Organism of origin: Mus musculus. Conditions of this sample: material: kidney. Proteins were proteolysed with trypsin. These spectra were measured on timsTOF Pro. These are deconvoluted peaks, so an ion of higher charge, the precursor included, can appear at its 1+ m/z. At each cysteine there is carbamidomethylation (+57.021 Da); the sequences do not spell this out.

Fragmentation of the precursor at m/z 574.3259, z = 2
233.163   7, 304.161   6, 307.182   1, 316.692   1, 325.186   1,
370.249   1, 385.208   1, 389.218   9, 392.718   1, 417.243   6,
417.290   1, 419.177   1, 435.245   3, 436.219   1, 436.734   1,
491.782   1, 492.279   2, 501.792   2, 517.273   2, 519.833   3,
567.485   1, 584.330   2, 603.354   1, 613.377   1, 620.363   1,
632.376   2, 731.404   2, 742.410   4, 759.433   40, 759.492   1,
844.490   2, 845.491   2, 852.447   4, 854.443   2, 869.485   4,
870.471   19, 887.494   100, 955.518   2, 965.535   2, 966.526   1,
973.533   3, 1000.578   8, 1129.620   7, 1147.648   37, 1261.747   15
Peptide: FIQQK(hib)LER, 0.90
Elemental formula: C52H86N14O15 | Error: -2.1 ppm | Bonds covered: 7 of 7 | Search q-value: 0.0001 | Taxon: Mus musculus | Measured neutral mass: 1146.637 Da | Order taken from the database: none
Annotation: [(304.16, "y2"), (417.24, "y3"), (759.43, "y5"), (887.49, "y6"), (1000.58, "y7"), (389.22, "b3"), (517.27, "b4"), (731.40, "b5"), (844.49, "b6"), (973.53, "b7"), (307.18, "y4-H2O++"), (742.41, "y5-NH3"), (869.49, "y6-H2O"), (870.47, "y6-NH3"), (435.25, "y6-H2O++"), (491.78, "y7-H2O++"), (492.28, "y7-NH3++"), (955.52, "b7-H2O"), (233.16, "a2"), (1147.65, "precursor")]